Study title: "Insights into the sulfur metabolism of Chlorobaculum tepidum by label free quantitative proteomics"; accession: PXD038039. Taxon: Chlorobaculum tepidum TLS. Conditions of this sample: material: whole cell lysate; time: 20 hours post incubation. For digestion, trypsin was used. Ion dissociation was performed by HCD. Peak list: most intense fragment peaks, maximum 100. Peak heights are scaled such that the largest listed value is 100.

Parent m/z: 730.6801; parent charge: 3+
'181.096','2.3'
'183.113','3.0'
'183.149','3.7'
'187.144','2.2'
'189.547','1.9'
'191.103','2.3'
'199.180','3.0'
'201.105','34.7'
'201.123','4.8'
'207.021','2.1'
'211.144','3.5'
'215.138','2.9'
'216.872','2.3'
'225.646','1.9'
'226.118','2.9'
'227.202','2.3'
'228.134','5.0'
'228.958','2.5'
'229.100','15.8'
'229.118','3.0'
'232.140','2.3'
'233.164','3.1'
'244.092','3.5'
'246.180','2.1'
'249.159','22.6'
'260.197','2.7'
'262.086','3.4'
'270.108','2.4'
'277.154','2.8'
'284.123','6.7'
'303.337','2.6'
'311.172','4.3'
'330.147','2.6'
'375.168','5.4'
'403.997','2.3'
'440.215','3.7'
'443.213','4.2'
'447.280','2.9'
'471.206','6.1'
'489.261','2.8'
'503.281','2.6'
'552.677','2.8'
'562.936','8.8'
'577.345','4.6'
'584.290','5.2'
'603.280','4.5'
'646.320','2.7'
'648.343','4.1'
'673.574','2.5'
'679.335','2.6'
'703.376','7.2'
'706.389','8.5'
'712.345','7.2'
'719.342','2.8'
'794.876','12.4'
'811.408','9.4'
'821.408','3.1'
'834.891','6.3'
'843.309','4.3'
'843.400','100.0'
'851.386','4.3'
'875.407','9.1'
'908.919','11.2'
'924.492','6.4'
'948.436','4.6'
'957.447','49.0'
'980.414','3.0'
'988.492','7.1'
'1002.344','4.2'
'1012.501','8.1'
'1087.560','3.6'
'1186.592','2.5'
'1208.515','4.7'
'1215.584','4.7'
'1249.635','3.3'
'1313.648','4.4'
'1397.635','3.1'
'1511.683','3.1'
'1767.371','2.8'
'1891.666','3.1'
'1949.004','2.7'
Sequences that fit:
- LYPMPMTSYERDEVFVGR (prob. 99%)
Modified residues: none | Formula: C98H148N24O29S2 | Theoretical neutral mass: 2189.0285 Da | Intensity explained: 55% | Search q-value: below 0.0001 | From protein: Aspartate-semialdehyde dehydrogenase (asd, Q8KB62) | Location: 282-299 | Organism: Chlorobaculum tepidum | Observed mass: 2189.018 Da
Explained peaks: {"int. PM-CO": 201.105, "int. EV-CO": 201.123, "int. PM": 229.100, "int. EV": 229.118, "y2": 232.140, "a2": 249.159, "b2": 277.154, "int. PMT": 330.147, "y8 2+": 489.261, "y5": 577.345, "b5-H2O": 584.290, "y6": 706.389, "y13 2+": 794.876, "y7": 821.408, "y14-NH3 2+": 834.891, "y14 2+": 843.400, "y15 2+": 908.919, "y16-H2O 2+": 948.436, "y16 2+": 957.447}